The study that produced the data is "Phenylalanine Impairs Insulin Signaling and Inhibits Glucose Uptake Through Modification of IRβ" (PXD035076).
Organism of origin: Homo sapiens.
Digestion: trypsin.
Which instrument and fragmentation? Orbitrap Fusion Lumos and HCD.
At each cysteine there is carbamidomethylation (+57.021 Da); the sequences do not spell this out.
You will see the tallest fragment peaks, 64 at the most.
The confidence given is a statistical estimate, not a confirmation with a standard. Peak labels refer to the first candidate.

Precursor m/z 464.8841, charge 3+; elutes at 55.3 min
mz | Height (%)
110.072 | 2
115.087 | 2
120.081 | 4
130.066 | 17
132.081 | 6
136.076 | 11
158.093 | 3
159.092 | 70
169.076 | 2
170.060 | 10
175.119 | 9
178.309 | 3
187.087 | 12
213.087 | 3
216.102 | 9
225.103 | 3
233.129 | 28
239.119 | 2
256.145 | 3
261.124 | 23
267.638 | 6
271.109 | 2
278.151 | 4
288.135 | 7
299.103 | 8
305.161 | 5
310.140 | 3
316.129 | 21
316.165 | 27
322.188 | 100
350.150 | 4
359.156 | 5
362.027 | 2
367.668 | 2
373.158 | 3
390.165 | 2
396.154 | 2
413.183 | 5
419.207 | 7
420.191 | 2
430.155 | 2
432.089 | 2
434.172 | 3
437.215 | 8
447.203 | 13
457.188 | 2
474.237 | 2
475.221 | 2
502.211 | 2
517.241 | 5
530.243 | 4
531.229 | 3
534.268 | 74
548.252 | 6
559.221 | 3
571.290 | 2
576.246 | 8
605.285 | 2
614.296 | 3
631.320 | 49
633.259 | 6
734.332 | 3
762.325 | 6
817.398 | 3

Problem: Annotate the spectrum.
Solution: 175.12 y1 | 322.19 y2 | 437.22 y3 | 534.27 y4 | 267.64 y4++ | 631.32 y5 | 316.17 y5++ | 817.40 y6 | 316.13 b2 | 413.18 b3 | 576.25 b4 | 762.33 b5 | 158.09 y1-NH3 | 305.16 y2-NH3 | 419.21 y3-H2O | 420.19 y3-NH3 | 517.24 y4-NH3 | 614.30 y5-NH3 | 288.14 a2 | 548.25 a4 | 734.33 a5 | 213.09 PD internal | 233.13 PY-CO internal | 261.12 PY internal | 310.14 PPD internal | 350.15 YW internal | 390.17 EPY internal | 447.20 PYW internal | 120.08 F immonium | 136.08 Y immonium | 159.09 W immonium

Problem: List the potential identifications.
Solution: WEPYWPPDFR (confidence 0.99)

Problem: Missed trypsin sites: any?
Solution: It has none.

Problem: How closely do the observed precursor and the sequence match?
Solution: The deviation from the calculated m/z of 464.8839 is +0.4 ppm.

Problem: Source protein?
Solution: Insulin receptor (INSR, P06213), residues 516 to 525.

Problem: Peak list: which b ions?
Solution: b2, b3, b4 and b5.